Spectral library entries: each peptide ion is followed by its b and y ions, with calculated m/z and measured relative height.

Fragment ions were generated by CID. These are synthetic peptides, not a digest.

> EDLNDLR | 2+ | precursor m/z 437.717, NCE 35
175.119: 0.636 y1
245.077: 0.091 b2
288.203: 1.000 y2
315.682: 0.318 y5^2+
403.230: 0.909 y3
517.273: 0.773 y4
587.231: 0.227 b5
630.357: 0.182 y5

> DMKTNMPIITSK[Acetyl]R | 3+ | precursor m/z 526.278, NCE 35
175.119: 0.030 y1
247.075: 0.050 b2
267.156: 0.080 y4^2+
323.698: 0.520 y5^2+
345.224: 0.120 y2
361.154: 0.040 b6^2+
375.170: 0.030 b3
409.680: 0.490 b7^2+
428.766: 0.610 y7^2+
432.257: 0.530 y3
466.222: 0.850 b8^2+
476.217: 0.050 b4
494.286: 0.090 y8^2+
533.304: 1.000 y4
573.288: 0.390 b10^2+
590.260: 0.050 b5
601.832: 0.020 y10^2+
616.804: 0.080 b11^2+
646.388: 0.920 y5
665.879: 0.440 y11^2+
701.857: 0.080 b12^2+
721.301: 0.510 b6
731.399: 0.010 y12^2+
759.472: 0.110 y6
856.525: 0.060 y7
931.438: 0.460 b8
1044.522: 0.050 b9

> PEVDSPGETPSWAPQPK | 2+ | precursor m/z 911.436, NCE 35
326.171: 0.070 b3
441.198: 0.150 b4
469.277: 0.220 y4
528.230: 0.150 b5
540.314: 0.160 y5
625.283: 0.020 b6
647.825: 0.070 y12^2+
682.304: 0.020 b7
691.341: 0.060 y13^2+
726.393: 0.050 y6
798.389: 0.070 y15^2+
811.347: 0.150 b8
813.425: 0.030 y7
862.910: 0.020 y16^2+
1011.526: 0.380 y9
1096.479: 0.010 b11
1140.568: 0.050 y10
1197.590: 0.100 y11
1282.559: 0.100 b12
1294.643: 1.000 y12
1353.596: 0.150 b13
1381.675: 0.300 y13
1496.702: 0.150 y14
1578.707: 0.080 b15
1595.770: 0.060 y15

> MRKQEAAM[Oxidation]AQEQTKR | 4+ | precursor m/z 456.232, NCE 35
175.119: 0.250 y1
248.799: 0.125 b6^3+
266.664: 0.062 y4^2+
272.655: 0.188 b4^2+
288.149: 0.125 b2
303.214: 0.188 y2
321.490: 0.062 b8^3+
331.185: 0.188 y5^2+
337.176: 0.188 b5^2+
345.169: 0.125 b9^3+
360.182: 0.062 y9^3+
372.695: 0.375 b6^2+
395.214: 0.125 y6^2+
404.262: 0.625 y3
408.213: 0.188 b7^2+
416.244: 0.375 b3
426.875: 0.125 y11^3+
430.733: 0.562 y7^2+
473.555: 0.250 b12^3+
481.731: 0.688 b8^2+
504.251: 0.438 y8^2+
517.250: 0.625 b9^2+
532.320: 1.000 y4
539.769: 0.562 y9^2+
544.302: 0.188 b4
549.936: 0.188 b14^3+
564.293: 0.125 y14^3+
575.288: 0.250 y10^2+
581.279: 0.312 b10^2+
639.809: 0.125 y11^2+
645.800: 0.125 b11^2+
661.363: 0.562 y5
673.345: 0.062 b5
789.421: 0.125 y6
860.458: 0.062 y7

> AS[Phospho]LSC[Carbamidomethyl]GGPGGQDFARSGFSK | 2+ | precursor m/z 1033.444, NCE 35
381.213: 0.030 y3
438.235: 0.060 y4
525.267: 0.140 y5
571.783: 0.040 y10^2+
599.190: 0.030 b5
600.294: 0.020 y11^2+
656.211: 0.040 b6
677.331: 0.090 y13^2+
681.368: 0.160 y6
705.842: 0.060 y14^2+
713.232: 0.020 b7
734.352: 0.200 y15^2+
752.405: 0.080 y7
771.314: 0.110 b15^2+
810.285: 0.040 b8
814.830: 0.270 b16^2+
843.341: 0.050 b17^2+
857.884: 0.580 y17^2+
899.473: 0.960 y8
914.426: 1.000 y18^2+
916.875: 0.290 b18^2+
924.328: 0.120 b10
960.391: 0.520 b19^2+
997.925: 0.190 y19^2+
1014.500: 0.410 y9
1052.387: 0.030 b11
1142.559: 0.040 y10
1167.414: 0.220 b12
1199.580: 0.180 y11
1256.602: 0.060 y12
1314.482: 0.020 b13
1353.655: 0.190 y13
1385.519: 0.030 b14
1410.676: 0.120 y14
1467.698: 0.100 y15
1541.620: 0.050 b15
1628.652: 0.040 b16
1714.760: 0.030 y17
1832.742: 0.010 b18
1919.774: 0.020 b19

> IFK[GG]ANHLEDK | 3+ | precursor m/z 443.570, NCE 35
147.113: 0.020 y1
261.160: 0.070 b2
262.140: 0.100 y2
321.166: 0.020 y5^2+
378.188: 0.020 y6^2+
391.182: 0.020 y3
413.706: 0.130 y7^2+
469.764: 0.030 b7^2+
503.298: 0.040 b3
504.266: 0.050 y4
534.775: 1.000 y8^2+
574.335: 0.010 b4
591.799: 0.060 b9^2+
608.309: 0.690 y9^2+
826.405: 0.010 y7

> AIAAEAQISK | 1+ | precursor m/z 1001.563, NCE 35
327.203: 0.060 b4
347.229: 0.060 y3
456.245: 0.230 b5
475.287: 0.190 y4
527.282: 0.400 b6
546.325: 0.560 y5
655.341: 1.000 b7
675.367: 0.190 y6
746.404: 0.330 y7
768.425: 0.820 b8
817.441: 0.450 y8
855.457: 0.210 b9
930.525: 0.010 y9

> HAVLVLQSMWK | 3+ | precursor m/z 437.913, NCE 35
147.113: 0.071 y1
211.132: 0.054 b4^2+
260.666: 0.089 b5^2+
276.136: 0.018 y4^2+
308.172: 0.018 b3
317.208: 0.643 b6^2+
333.192: 0.107 y2
340.165: 0.179 y5^2+
381.237: 0.339 b7^2+
396.707: 0.464 y6^2+
421.256: 0.447 b4
424.753: 0.214 b8^2+
464.233: 0.179 y3
490.273: 0.089 b9^2+
502.784: 0.054 y8^2+
520.324: 1.000 b5
551.265: 0.554 y4
552.318: 0.214 y9^2+
583.313: 0.250 b10^2+
633.408: 0.179 b6
679.323: 0.447 y5
761.467: 0.018 b7
792.407: 0.107 y6

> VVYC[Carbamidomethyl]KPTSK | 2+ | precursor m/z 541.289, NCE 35
199.144: 0.090 b2
234.145: 0.020 y2
360.689: 0.020 y6^2+
362.207: 0.020 b3
432.245: 0.120 y4
442.221: 1.000 y7^2+
468.236: 0.010 b8^2+
491.755: 0.220 y8^2+
522.238: 0.040 b4
560.340: 0.090 y5
650.333: 0.030 b5
720.371: 0.170 y6
848.433: 0.010 b7
883.434: 0.510 y7
935.466: 0.030 b8

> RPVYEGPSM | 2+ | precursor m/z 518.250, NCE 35
150.058: 0.077 y1
237.090: 0.077 y2
254.161: 0.231 b2
334.143: 0.461 y3
353.230: 0.577 b3
391.165: 0.615 y4
400.208: 0.461 b7^2+
443.725: 0.846 b8^2+
645.336: 0.808 b5
683.271: 0.423 y6
702.357: 0.808 b6
782.339: 0.115 y7
886.442: 1.000 b8

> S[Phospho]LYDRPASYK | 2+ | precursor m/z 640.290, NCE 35
281.090: 0.030 b2
283.153: 0.020 y5^2+
310.176: 0.110 y2
361.203: 0.170 y6^2+
397.208: 0.080 y3
418.717: 0.050 y7^2+
442.189: 0.030 b7^2+
444.153: 0.120 b3
468.245: 0.030 y4
485.705: 0.020 b8^2+
500.248: 0.830 y8^2+
556.790: 0.970 y9^2+
559.180: 0.470 b4
565.298: 0.330 y5
567.237: 0.040 b9^2+
715.281: 0.180 b5
721.399: 1.000 y6
812.334: 0.020 b6
836.426: 0.190 y7
883.371: 0.040 b7
970.403: 0.050 b8
999.489: 0.030 y8
1133.466: 0.100 b9